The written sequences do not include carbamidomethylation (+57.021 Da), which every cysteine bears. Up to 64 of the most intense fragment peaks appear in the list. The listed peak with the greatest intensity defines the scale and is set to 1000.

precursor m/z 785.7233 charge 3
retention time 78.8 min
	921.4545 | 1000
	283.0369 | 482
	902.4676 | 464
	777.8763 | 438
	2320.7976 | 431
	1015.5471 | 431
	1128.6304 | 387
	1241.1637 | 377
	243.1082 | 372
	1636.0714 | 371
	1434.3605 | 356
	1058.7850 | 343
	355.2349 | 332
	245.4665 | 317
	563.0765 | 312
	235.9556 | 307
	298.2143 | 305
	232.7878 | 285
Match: QNPYACHENLLLQQETAAVR 0.60; else none of these 0.40
What each peak is:
y8+ 902.47
y9+ 1015.55
y10+ 1128.63
b2+ 243.11
internal LLQ 355.23

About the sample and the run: Organism(s): Sparus aurata. Protease for the digest: trypsin. Which instrument? Q Exactive.